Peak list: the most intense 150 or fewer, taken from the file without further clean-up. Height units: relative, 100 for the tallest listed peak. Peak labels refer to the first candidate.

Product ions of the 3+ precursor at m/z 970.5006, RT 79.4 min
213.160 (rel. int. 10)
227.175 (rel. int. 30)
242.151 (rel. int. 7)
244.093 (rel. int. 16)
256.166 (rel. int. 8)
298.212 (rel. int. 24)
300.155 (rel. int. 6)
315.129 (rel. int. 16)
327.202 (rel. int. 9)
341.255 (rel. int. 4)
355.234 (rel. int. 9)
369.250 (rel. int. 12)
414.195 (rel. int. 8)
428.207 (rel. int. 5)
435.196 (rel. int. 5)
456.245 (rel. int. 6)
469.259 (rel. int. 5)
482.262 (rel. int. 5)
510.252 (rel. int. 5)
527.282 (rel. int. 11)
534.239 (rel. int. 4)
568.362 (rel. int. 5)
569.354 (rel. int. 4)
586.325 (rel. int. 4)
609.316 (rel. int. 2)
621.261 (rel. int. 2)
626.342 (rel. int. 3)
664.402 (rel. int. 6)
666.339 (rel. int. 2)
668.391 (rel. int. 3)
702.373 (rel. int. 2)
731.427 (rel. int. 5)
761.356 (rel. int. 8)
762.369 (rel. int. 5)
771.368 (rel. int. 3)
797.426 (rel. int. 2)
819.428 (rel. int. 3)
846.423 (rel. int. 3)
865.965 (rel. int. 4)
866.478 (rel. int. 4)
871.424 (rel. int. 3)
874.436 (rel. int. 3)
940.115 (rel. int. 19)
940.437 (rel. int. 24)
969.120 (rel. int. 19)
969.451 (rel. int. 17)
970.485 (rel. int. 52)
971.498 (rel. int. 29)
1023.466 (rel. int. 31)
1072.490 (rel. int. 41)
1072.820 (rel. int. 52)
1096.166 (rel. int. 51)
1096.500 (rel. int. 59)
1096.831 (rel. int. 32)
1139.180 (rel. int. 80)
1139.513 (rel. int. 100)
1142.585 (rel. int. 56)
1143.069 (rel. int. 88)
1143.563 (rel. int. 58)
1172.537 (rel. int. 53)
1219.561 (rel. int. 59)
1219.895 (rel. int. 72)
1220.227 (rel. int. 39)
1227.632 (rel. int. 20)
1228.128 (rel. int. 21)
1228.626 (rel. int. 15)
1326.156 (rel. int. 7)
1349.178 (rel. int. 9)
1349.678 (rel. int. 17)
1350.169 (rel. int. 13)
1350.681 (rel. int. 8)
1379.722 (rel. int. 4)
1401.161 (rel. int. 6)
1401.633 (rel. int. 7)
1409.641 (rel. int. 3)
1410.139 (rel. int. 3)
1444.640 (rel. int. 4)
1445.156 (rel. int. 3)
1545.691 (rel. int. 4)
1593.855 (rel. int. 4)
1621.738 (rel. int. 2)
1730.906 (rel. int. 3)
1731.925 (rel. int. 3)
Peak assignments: 213.16 (b2), 327.20 (b3), 456.25 (b4), 510.25 (b5-NH3), 527.28 (b5), 609.32 (b6-NH3), 626.34 (b6), 664.40 (y5), 666.34 (b7-NH3), 865.97 (y14++), 1142.59 (y19++), 1227.63 (y21++), 1228.13 (y21++ iso1), 1228.63 (y21++ iso2), 1349.18 (y23++), 1349.68 (y23++ iso1), 1350.17 (y23++ iso2), 1350.68 (y23++ iso3), 1593.86 (y13)
Ranked matches:
1. VLNEAVGAMMYHTITLTREDLEKFK (90%)
Formula: C129H209N33O39S2
Monoisotopic mass: 2908.4827 Da
Precursor error: -0.9 ppm
Explained intensity: 15%
Bond coverage: 8 of 24
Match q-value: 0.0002
Likely co-fragmented peptide: LLAAVEAFYSPPSHDRPRNSEGWEQNGLYEFFR (4+), giving 227.18 (b2), 298.21 (b3), 369.25 (b4), 469.26 (y3), 761.36 (y5)

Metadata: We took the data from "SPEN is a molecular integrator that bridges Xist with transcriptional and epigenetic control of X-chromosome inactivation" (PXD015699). The sample was prepared from Mus musculus. Experimental condition: material: nuclear extract; extract: GFP-trap immunoprecipitate. The sample was digested using trypsin. The measurements used Q Exactive HF-X as the mass spectrometer and HCD for fragmentation.